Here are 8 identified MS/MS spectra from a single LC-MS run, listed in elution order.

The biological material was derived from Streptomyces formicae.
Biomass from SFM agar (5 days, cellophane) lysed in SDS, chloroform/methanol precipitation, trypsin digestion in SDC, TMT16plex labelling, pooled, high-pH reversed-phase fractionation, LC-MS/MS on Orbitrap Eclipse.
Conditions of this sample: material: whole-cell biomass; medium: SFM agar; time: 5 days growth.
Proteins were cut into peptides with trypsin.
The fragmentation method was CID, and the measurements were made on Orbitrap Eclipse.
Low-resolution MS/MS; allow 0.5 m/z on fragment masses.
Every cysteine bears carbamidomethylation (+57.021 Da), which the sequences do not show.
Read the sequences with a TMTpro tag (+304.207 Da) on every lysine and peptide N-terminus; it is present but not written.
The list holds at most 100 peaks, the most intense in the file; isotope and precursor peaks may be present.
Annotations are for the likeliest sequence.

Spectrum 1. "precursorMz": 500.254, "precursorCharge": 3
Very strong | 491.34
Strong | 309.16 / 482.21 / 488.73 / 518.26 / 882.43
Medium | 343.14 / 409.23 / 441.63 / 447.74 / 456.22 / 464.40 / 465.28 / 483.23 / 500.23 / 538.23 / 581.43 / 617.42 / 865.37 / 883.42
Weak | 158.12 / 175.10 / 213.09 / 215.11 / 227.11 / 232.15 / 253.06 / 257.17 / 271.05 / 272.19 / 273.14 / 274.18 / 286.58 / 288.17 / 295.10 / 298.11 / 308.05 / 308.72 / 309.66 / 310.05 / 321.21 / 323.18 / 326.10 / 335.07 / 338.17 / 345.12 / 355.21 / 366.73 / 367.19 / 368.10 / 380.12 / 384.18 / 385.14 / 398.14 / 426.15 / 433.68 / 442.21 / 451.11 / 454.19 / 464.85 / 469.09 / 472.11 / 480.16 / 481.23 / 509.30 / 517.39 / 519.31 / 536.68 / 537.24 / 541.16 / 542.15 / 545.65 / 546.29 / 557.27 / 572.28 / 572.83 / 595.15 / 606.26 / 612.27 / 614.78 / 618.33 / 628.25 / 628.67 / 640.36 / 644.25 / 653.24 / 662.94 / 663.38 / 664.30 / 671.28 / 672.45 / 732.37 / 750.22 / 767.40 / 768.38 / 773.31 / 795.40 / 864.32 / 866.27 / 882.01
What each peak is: 175.10 y1+ +R, 338.17 y2+ +Y, 409.23 y3+ +A, 538.23 y4+ +E, 653.24 y5+ +D, 767.40 y6+ +N, 384.18 y6++, 882.43 y7+ +D, 441.63 y7++, 491.34 y8++ +V, 518.26 b2+ +NV, 617.42 b3+ +V, 309.16 b3++, 732.37 b4+ +D, 545.65 b7++ +NDE, 581.43 b8++ +A, 158.12 y1-NH3+, 865.37 y7-NH3+, 482.21 y8-H2O++, 519.31 b2+ isotope, 618.33 b3+ isotope, 768.38 y6+ isotope, 866.27 y7-NH3+ isotope, 883.42 y7+ isotope
Proposed sequence: NVVDNDEAYR - secure, 99%

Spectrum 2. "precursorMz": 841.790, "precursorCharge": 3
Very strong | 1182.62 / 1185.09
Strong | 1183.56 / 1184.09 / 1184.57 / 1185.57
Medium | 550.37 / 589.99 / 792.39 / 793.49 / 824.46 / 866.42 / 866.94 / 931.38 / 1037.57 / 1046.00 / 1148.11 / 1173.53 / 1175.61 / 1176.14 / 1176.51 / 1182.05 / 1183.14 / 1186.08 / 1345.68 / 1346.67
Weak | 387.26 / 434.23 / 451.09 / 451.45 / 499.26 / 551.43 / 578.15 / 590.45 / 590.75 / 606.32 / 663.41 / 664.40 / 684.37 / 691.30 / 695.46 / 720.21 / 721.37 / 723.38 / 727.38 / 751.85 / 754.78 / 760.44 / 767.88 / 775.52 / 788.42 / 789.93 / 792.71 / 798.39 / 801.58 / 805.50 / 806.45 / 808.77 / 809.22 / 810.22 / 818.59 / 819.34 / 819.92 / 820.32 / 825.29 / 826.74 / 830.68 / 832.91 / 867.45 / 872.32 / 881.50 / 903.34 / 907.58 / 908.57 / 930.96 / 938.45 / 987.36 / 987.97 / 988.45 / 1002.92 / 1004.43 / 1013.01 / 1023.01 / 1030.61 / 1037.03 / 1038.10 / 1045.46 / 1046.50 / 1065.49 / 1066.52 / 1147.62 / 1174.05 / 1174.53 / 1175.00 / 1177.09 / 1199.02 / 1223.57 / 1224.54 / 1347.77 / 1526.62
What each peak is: 451.45 y1+ +K, 550.37 y2+ +V, 663.41 y3+ +L, 792.39 y4+ +E, 907.58 y5+ +D, 589.99 y7++ +RD, 1046.00 y16++, 434.23 b1+ +E, 1030.61 b7+, 1345.68 b10+ +ISD, 808.77 b12++ +RD, 866.42 b13++ +D, 931.38 b14++ +E, 775.52 y4-NH3+, 551.43 y2+ isotope, 908.57 y5+ isotope, 1346.67 b10+ isotope
Proposed sequence: ETNNGPLISDRDDELVK - probable, 90%

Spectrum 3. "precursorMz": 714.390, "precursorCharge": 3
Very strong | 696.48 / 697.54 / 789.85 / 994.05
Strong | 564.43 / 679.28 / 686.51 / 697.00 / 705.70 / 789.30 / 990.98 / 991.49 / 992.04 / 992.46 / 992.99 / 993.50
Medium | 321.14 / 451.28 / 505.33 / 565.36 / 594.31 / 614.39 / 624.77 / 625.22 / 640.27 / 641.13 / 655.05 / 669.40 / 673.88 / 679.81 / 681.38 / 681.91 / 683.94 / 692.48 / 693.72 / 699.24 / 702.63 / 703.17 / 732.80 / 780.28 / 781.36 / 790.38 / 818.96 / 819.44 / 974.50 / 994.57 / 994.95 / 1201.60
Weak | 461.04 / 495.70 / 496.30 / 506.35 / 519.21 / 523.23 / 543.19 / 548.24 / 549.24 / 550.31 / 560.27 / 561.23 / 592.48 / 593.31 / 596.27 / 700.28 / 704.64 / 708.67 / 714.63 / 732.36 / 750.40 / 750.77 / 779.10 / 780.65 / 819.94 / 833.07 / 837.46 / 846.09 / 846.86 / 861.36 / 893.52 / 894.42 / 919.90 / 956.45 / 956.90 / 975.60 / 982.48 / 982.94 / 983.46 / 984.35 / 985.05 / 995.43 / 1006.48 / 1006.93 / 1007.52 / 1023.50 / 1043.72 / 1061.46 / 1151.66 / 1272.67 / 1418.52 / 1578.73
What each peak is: 564.43 y2+ +LK, 679.81 y3+ +D, 705.70 y9++, 819.44 y11++ +AR, 732.80 b4+, 990.98 b6+ +EE, 625.22 b8++ +EE, 732.36 b10++ +IT, 789.85 b11++ +D, 846.09 b12++ +L, 780.65 y4+ or b11-H2O++, 565.36 y2+ isotope
Proposed sequence: AEAREEEEITDLK - secure, 99%

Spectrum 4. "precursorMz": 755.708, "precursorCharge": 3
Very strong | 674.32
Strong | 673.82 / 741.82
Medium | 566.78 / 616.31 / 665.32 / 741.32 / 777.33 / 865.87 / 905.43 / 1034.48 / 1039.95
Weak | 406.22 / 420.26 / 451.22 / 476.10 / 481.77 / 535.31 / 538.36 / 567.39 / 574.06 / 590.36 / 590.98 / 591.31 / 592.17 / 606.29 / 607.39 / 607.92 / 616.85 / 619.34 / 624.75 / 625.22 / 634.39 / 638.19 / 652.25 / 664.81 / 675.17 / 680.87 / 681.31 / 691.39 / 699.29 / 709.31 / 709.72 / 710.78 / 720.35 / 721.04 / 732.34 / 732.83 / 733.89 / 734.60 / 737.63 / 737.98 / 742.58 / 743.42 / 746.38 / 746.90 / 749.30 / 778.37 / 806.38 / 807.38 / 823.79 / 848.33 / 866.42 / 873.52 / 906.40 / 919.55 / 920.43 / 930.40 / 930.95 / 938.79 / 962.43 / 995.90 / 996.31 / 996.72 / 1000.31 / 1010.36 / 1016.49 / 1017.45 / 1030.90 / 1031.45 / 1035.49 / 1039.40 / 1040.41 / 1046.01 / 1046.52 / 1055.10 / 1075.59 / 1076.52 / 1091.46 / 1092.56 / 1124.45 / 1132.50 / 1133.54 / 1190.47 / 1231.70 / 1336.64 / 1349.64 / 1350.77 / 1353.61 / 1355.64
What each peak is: 535.31 y4+, 606.29 y5+ +A, 720.35 y6+ +N, 777.33 y7+ +G, 848.33 y8+ +A, 905.43 y9+ +G, 1034.48 y10+ +E, 1075.59 b8+, 1231.70 b10+ +GV, 616.31 b10++, 865.87 b16++, 1046.01 b19++ +ECA, 566.78 b9++ or y11++, 778.37 y7+ isotope, 906.40 y9+ isotope, 1035.49 y10+ isotope, 1076.52 b8+ isotope
Proposed sequence: TAADELGLGVEGAGNAECAR - probable, 90%

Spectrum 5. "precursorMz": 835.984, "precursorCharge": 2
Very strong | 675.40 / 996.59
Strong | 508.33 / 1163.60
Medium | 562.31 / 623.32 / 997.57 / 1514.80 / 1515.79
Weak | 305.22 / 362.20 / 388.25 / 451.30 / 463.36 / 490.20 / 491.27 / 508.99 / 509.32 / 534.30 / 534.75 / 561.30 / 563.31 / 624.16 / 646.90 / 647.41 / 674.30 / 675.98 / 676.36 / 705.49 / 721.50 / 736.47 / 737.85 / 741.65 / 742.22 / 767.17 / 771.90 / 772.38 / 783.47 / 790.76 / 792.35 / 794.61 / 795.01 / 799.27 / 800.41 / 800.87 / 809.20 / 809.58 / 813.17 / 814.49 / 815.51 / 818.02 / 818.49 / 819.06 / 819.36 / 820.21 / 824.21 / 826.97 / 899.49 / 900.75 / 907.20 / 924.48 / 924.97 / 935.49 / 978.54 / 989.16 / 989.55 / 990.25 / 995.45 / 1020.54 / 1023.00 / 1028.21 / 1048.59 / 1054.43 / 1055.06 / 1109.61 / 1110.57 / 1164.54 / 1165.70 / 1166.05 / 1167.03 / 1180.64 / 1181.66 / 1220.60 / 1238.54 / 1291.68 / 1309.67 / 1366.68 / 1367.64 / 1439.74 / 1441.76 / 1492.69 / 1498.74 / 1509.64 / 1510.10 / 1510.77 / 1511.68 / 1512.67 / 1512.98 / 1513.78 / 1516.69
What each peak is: 508.33 y2+ +GK, 623.32 y3+ +D, 736.47 y4+ +I, 899.49 y5+ +Y, 996.59 y6+ +P, 1109.61 y7+ +I, 1180.64 y8+ +A, 491.27 b2+ +GE, 562.31 b3+ +A, 675.40 b4+ +I, 935.49 b6+ +PY, 1048.59 b7+ +I, 1163.60 b8+ +D, 978.54 y6-H2O+, 647.41 a4+, 826.97 p-H2O++, 563.31 b3+ isotope, 624.16 y3+ isotope, 997.57 y6+ isotope, 1110.57 y7+ isotope, 1164.54 b8+ isotope, 1181.66 y8+ isotope
Proposed sequence: GEAIPYIDGK - secure, 99%

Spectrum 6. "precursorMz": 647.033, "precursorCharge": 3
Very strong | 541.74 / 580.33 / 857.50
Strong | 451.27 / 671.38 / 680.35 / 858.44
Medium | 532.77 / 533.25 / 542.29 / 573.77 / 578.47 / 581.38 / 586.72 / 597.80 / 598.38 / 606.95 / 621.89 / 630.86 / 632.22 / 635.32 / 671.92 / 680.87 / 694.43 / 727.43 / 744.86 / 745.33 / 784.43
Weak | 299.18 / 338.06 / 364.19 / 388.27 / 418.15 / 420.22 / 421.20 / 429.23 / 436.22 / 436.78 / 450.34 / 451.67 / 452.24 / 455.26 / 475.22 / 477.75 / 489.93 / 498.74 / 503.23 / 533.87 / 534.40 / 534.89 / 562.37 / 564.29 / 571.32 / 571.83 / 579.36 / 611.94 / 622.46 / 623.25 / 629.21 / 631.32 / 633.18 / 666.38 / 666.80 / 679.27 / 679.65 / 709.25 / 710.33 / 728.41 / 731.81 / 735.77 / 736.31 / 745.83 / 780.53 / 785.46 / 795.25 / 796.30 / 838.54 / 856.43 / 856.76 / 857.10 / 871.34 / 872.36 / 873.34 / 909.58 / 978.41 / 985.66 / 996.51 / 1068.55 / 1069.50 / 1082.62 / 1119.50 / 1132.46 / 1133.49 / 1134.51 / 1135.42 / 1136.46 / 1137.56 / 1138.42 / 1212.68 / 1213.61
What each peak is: 451.27 y1+ +K, 580.33 y2+ +E, 727.43 y3+ +F, 784.43 y4+ +G, 436.22 y5++ +S, 1082.62 y7+ +PN, 541.74 y7++, 694.43 b3+ +LYL, 857.50 b4+ +Y, 1068.55 b6+ +PN, 534.89 b6++, 578.47 b7++ +S, 1212.68 b8+ +G, 606.95 b8++, 744.86 b10++ +FE, 562.37 y2-H2O+, 532.77 y7-H2O++, 597.80 b8-H2O++, 680.35 b9++ or y9++, 728.41 y3+ isotope, 785.46 y4+ isotope, 858.44 b4+ isotope, 1069.50 b6+ isotope, 1213.61 b8+ isotope
Proposed sequence: LYLYPNSGFEK - secure, 99%

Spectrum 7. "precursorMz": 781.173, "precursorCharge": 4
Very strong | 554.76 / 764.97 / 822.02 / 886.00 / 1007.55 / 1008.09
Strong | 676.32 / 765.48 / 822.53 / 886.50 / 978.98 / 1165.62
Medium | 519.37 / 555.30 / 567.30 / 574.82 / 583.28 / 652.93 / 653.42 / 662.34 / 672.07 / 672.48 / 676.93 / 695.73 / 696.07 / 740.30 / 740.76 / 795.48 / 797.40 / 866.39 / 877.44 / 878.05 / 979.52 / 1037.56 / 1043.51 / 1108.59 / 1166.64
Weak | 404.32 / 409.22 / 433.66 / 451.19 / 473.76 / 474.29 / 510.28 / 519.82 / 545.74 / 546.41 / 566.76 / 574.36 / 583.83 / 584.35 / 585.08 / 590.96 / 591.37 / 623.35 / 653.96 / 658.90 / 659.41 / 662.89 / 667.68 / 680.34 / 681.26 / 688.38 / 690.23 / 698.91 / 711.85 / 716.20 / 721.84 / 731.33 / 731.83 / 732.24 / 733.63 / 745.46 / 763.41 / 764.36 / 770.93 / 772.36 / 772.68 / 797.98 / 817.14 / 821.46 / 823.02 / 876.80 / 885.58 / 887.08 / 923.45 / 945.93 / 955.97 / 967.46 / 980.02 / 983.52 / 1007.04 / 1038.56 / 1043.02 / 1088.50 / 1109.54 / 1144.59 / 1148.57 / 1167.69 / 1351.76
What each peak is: 658.90 y8++, 764.97 y10++ +PD, 822.02 y11++ +N, 886.00 y12++ +Q, 978.98 y13++ +W, 653.42 y13+++, 1007.55 y14++ +G, 1043.51 y15++ +A, 696.07 y15+++, 404.32 b1+ +V, 567.30 b2+ +Y, 680.34 b3+ +L, 795.48 b4+ +D, 866.39 b5+ +A, 923.45 b6+ +G, 1037.56 b7+ +N, 1108.59 b8+ +A, 554.76 b8++, 1165.62 b9+ +G, 1351.76 b10+ +W, 676.32 b10++, 740.30 b11++ +Q, 797.40 b12++ +N, 662.34 b3-H2O+, 1148.57 b9-NH3+, 1038.56 b7+ isotope, 1109.54 b8+ isotope, 1166.64 b9+ isotope
Proposed sequence: VYLDAGNAGWQNPDALWEPLKR - secure, 99%

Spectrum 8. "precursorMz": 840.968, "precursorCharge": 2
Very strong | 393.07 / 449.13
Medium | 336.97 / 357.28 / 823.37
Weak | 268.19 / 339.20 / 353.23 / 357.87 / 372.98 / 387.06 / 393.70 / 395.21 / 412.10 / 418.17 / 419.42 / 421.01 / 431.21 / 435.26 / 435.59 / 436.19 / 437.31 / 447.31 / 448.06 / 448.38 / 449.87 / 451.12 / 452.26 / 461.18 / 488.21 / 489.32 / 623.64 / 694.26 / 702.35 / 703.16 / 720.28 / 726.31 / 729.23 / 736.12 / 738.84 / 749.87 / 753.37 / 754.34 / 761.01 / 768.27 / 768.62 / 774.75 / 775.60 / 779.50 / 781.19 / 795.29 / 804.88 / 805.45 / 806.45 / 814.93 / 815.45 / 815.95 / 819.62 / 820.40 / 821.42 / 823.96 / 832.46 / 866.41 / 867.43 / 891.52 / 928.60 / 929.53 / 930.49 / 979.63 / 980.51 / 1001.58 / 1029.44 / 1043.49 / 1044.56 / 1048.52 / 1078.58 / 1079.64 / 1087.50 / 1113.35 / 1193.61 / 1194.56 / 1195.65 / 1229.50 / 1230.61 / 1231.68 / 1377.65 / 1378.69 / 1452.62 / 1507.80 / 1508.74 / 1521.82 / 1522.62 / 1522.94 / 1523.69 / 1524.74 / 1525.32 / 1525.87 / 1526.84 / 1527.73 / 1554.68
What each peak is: 488.21 y4+, 928.60 y8+, 753.37 b3+ +FWD, 866.41 b4+ +L, 1078.58 b6+ +IV, 1193.61 b7+ +D, 1079.64 b6+ isotope
Proposed sequence: FWDLIVDALER - probable, 90%